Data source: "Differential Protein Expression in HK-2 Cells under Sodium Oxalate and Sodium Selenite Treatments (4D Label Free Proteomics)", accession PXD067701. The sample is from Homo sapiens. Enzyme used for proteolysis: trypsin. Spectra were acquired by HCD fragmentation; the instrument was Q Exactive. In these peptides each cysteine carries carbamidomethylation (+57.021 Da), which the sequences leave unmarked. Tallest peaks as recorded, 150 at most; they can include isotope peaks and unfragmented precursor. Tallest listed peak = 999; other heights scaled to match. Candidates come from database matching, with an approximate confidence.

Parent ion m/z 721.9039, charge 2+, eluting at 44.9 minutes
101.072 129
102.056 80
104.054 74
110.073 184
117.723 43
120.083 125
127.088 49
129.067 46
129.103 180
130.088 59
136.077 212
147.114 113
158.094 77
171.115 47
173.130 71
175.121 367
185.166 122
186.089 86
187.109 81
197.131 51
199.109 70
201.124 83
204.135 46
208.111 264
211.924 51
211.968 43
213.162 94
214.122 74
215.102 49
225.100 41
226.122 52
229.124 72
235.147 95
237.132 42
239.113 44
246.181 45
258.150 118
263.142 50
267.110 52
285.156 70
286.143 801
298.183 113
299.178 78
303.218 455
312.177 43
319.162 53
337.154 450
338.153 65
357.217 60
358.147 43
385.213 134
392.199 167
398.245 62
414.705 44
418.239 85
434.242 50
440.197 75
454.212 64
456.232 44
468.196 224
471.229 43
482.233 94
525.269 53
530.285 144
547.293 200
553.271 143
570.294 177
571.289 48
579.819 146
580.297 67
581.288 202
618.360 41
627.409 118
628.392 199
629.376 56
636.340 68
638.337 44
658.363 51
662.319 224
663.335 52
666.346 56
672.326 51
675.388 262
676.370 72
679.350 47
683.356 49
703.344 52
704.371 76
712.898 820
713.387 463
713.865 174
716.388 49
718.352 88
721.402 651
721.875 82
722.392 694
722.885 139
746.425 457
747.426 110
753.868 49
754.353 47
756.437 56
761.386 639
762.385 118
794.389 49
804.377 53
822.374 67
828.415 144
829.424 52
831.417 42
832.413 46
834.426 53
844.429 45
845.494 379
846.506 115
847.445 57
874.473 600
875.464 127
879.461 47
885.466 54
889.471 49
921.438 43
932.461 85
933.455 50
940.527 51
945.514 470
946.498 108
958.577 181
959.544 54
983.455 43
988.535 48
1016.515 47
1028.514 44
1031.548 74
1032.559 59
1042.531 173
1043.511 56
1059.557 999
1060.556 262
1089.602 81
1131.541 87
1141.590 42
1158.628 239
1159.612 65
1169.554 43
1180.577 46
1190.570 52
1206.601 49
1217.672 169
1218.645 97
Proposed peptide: QPQMLVAGATSIAR
P(correct): 0.99
Competing matches: none found
PTMs: none
Elemental formula: C61H107N19O19S
Precursor mass error: +15.3 ppm
Explained intensity: 25%
Cleavages seen: 8 of 13
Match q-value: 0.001
Protein match: Vinculin (VCL, P18206)
Taxon: Homo sapiens
What each peak is:
mz,ion
712.90,precursor-H2O++
713.39,precursor-NH3++
746.43,y8
337.15,b3-NH3
845.49,y9
175.12,y1
208.11,b2-H2O
675.39,y7
468.20,b4-NH3
581.29,b5-NH3
958.58,y10
1217.67,y12
101.07,a1
747.43,y8 M+1
1089.60,y11
158.09,y1-NH3
104.05,immonium M
580.30,b5-H2O
226.12,b2
658.36,y7-NH3
879.46,b9-NH3
618.36,y6